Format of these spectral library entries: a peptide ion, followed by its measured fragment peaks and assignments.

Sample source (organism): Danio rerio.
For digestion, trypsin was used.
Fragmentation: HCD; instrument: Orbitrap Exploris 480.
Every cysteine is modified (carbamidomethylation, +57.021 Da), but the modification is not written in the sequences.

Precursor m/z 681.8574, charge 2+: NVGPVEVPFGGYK
117.836 5
120.081 20 (imm. F)
124.164 4
127.087 6
129.102 9 (y1-H2O)
132.102 5
136.076 5 (imm. Y)
141.103 23
143.118 4
145.097 7
147.114 4 (y1)
155.082 9
167.082 4
169.097 18
169.134 5
171.114 4
175.118 5
185.093 5
186.124 43 (a2)
187.109 5
189.089 5
197.130 7
201.124 6
207.112 4
213.088 13
214.119 19 (b2)
217.083 7
225.043 5
229.120 5
243.137 5
254.150 5 (int VGP)
271.142 4 (b3)
325.186 5
341.780 4
383.192 12 (int GPVE)
424.219 5 (y4)
440.215 10 (y8-NH3^2)
446.278 16
446.695 42
462.241 4
503.305 6
530.738 6
546.794 8 (y10^2)
549.263 13
638.345 13
657.375 13
668.340 51 (y6)
689.385 5
767.405 16 (y7)
770.465 8
795.332 28
874.372 5
885.484 73
892.386 100
896.453 16 (y8)
956.562 10
963.420 17
984.555 37
995.518 11 (y9)
1044.559 6
1060.475 64
1092.581 11 (y10)
1149.596 27 (y11)
1152.664 7
ID confidence: 99%

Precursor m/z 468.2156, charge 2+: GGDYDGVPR
110.071 21
115.050 10 (b2)
120.081 4
129.102 7
130.050 5
136.076 100 (imm. Y)
147.044 4
147.076 7
156.077 13
158.093 6 (y1-NH3)
173.129 8
175.119 22 (y1)
181.097 20
201.124 6
202.084 4 (a3)
204.135 5
215.139 3
221.104 12
225.098 3
229.155 4
230.078 16 (b3)
234.108 4
247.108 10
249.099 13
251.103 13
255.145 10 (y2-NH3)
264.135 4
267.109 9
267.148 4
269.161 11
272.172 20 (y2)
275.103 7
279.098 4
292.130 15
303.178 11
338.183 4
364.126 10
365.143 4
378.704 7
404.230 11
428.262 43 (y4)
442.286 11
452.226 3
459.216 7
459.733 6
460.206 3
528.248 5
529.268 4
533.270 21
543.290 46 (y5)
555.362 14
560.218 3
644.301 6
646.353 57
670.389 32
693.359 5
706.352 16 (y6)
757.384 18
774.408 9
812.308 4
821.383 4 (y7)
822.388 7
830.311 5
943.407 4
ID confidence: 99%

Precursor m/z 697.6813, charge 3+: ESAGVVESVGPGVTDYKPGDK
129.103 26 (y1-H2O)
136.076 13 (imm. Y)
147.113 14 (y1)
155.082 7 (int GP)
157.099 7 (int GV)
171.077 6
189.088 6 (a2)
199.072 14 (b2-H2O)
201.124 7 (int VT)
215.139 16
216.099 6 (int SAG)
217.083 7 (b2)
224.104 8
227.102 17
229.122 8
229.155 100
229.183 6
242.150 50
243.157 18
244.164 8
270.110 19 (b3-H2O)
283.177 9 (int KPG)
298.140 11 (int VES-H2O)
311.175 8 (int VGPG)
316.152 11 (int VES)
327.130 32 (b4-H2O)
345.142 7 (b4)
374.241 7
397.206 6
398.205 27 (y4-H2O)
416.214 52 (y4)
426.197 20 (b5-H2O)
444.210 7 (b5)
455.252 28
456.254 59
469.251 8
470.252 10
525.264 7 (b6-H2O)
527.252 10
544.298 10
588.800 31 (y11^2)
608.306 7 (y12-H2O^2)
617.309 40 (y12^2)
656.846 7
667.346 6
688.823 8
707.374 15 (y6)
710.364 12 (y14^2)
761.380 6
765.876 6 (y15-H2O^2)
774.887 13 (y15^2)
775.381 13
818.407 7
819.441 7
822.402 10 (y7)
824.410 12 (y16^2)
905.453 8
906.455 12 (b19-H2O^2)
923.450 41 (y8)
1052.493 8
1079.542 8 (y10)
1176.598 26 (y11)
1233.612 36 (y12)
1419.716 6 (y14)
ID confidence: 99%

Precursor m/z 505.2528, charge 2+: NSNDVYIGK
110.071 37
120.081 78
129.102 69 (y1-H2O)
130.087 18 (y1-NH3)
133.044 11
136.076 71 (imm. Y)
147.113 37 (y1)
149.045 68
151.042 14
156.077 27
157.061 13
167.056 51
173.128 40
174.087 21 (a2)
175.120 17
186.125 10 (y2-H2O)
191.118 22
201.124 16
202.083 18 (b2)
204.135 62 (y2)
219.113 12
221.085 11
223.083 10
229.155 11
239.097 13
247.108 10
274.123 13
281.052 37
282.052 13
283.049 47
294.182 11
295.185 16
299.063 87
301.060 100
317.219 36 (y3)
329.146 12 (int NDV)
343.019 10
344.977 17
346.975 38
361.026 26
398.239 11
400.987 65
415.037 15
417.035 74
418.995 81
476.287 16
480.281 34 (y4)
487.272 14
531.289 15
563.316 18
579.351 16 (y5)
585.276 14
602.324 13
660.360 11
677.357 12 (y6-NH3)
693.330 14
694.378 16 (y6)
709.311 16
765.392 16
791.404 41
808.428 12 (y7)
862.439 13
895.441 11
905.437 22
ID confidence: 99%

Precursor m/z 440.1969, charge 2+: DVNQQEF
110.071 11
120.081 100 (imm. F)
129.102 19
130.066 4
130.086 7
130.097 5
132.077 7
132.103 7
136.076 22
143.118 10
144.081 6
147.113 11
156.077 6
166.086 53 (y1)
171.113 5
173.128 6
175.119 7
179.048 4
180.069 10
181.097 5
183.112 4
187.108 52 (a2)
187.144 6
194.085 7
199.181 4
200.141 5
201.123 6
203.140 5
214.120 4
215.104 12 (b2)
215.139 6
226.083 7
228.135 6
231.114 8
233.165 13
240.097 8
241.082 5
243.109 18
244.166 6
258.108 6
258.145 3
277.119 14 (y2-H2O)
285.090 11
299.211 4
309.119 5
327.206 6
329.147 5 (b3)
341.220 4
343.200 6
346.172 5
354.140 6
371.168 7 (int NQQ)
395.125 5
412.297 4
421.833 6
457.201 9 (b4)
474.228 4
542.236 4
578.290 4
585.267 3 (b5)
619.314 3
664.382 7
748.385 4
805.650 3
ID confidence: 90%

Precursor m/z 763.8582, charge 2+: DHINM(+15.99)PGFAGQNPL
120.081 21 (imm. F)
129.103 14
136.077 10
157.134 12
166.058 8
169.062 11
179.050 10
185.130 28
186.089 23
187.110 10
197.130 10
201.123 14
215.140 12
217.121 15
227.105 10
229.120 30
229.156 74 (y2)
239.179 10
242.152 11
243.135 9
253.095 11 (b2)
263.072 15
272.172 9
277.119 9
279.140 14
284.200 28
285.158 10
287.100 12
294.148 10
297.123 17
308.172 14
315.132 12
334.139 10
343.201 25 (y3)
351.168 8
366.182 13 (b3)
392.114 14
413.244 12
414.202 9
421.262 24
434.169 15
464.209 9
480.223 18 (b4)
505.203 13
518.220 10
531.294 11
547.257 10
592.270 9
618.326 11
627.264 20 (b5)
655.279 8
715.375 100
716.391 9
746.349 11
809.337 11
828.457 11
922.420 11
928.394 9 (b8)
956.779 9
1056.501 12
1184.535 12 (b11)
1235.625 8
1298.580 11 (b12)
1482.945 9
ID confidence: 99%